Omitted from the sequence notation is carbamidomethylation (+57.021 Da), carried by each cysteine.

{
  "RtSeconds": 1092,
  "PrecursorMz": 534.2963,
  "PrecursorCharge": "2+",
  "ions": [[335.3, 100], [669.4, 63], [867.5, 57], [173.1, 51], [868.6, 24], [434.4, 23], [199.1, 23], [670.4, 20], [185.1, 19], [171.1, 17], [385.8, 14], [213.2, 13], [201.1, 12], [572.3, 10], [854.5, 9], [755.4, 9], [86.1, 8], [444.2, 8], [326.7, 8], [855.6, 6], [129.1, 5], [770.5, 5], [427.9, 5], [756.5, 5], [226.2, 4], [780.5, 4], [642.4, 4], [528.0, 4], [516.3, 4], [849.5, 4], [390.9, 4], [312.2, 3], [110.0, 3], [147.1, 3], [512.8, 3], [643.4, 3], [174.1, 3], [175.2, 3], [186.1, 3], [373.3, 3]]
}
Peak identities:
| m/z | ion |
|---|---|
| 175.2 | y1 |
| 373.3 | y3 |
| 444.2 | y4 |
| 572.3 | y5 |
| 669.4 | y6 |
| 335.3 | y6^2 |
| 770.5 | y7 |
| 385.8 | y7^2 |
| 867.5 | y8 |
| 434.4 | y8^2 |
| 201.1 | b2 |
| 849.5 | y8-H2O |
| 173.1 | a2 |
| 670.4 | y6 M+1 |
| 868.6 | y8 M+1 |
Proposed peptide: TVPTPQATPR, probability 99%
Mods: none; Elemental formula: C46H78N14O15; Backbone bonds with an ion: 7 of 9; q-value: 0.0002; From protein: Uncharacterized protein (TGME49_263200, S8GMF3); Location: 504-513; Taxon: Toxoplasma gondii; Observed mass: 1066.578 Da

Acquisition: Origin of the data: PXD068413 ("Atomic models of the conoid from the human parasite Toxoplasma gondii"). Derived from Toxoplasma gondii. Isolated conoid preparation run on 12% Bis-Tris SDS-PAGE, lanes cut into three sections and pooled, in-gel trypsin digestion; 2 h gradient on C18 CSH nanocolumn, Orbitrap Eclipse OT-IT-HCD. Cleavage enzyme: trypsin. The data come from Orbitrap Eclipse. Low-resolution MS/MS; allow 0.5 m/z on fragment masses.